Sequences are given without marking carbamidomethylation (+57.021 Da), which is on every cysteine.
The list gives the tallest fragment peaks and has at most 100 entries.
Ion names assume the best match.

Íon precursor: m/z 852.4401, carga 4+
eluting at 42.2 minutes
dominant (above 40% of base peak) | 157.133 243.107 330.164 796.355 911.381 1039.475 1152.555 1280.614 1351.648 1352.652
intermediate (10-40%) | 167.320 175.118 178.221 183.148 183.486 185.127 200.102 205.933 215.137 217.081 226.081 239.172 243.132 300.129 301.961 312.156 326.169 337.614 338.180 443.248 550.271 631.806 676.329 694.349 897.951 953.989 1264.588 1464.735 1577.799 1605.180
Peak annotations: internal-IA-28 (157.133) | y1 (175.118) | internal-IA (185.127) | internal-AQ (200.102) | internal-EL-28 (215.137) | internal-SE (217.081) | b2-17 (226.081) | b2 (243.107) | internal-EL (243.132) | b3 (300.129) | internal-LSE-18 (312.156) | internal-PID (326.169) | internal-LSE (330.164) | y2 (338.180) | internal-ELLS (443.248) | b5 (550.271) | y10-18^2 (631.806) | y11^2 (676.329) | b13^2 (694.349) | y6 (796.355) | y7 (911.381) | y16^2 (953.989) | y8 (1039.475) | y9 (1152.555) | y10 (1280.614) | y11 (1351.648) | y11 13C (1352.652) | y12 (1464.735)
Match: NQGLHPKPIDSAELLSEIIAQIKDTNNEYR
ID confidence: 99%
Mods: none | Chemical formula: C148H240N42O50 | Calculated mass: 3405.7528 Da | Precursor error: -6.3 ppm | Intensity explained: 81% | Backbone bonds with an ion: 14 of 29 | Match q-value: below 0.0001 | From protein: Aconitase (Fjoh_1951, A5FII7) | Taxon: Flavobacterium johnsoniae | Observed mass: 3405.731 Da

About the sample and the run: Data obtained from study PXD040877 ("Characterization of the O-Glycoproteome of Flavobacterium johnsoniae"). The sample was prepared from Flavobacterium johnsoniae UW101. Recorded for this sample: strain: UW101; material: soluble fraction; extract: SDS-PAGE gel bands, trypsin digest. The proteins had been digested by trypsin. Which instrument? Orbitrap Fusion Lumos.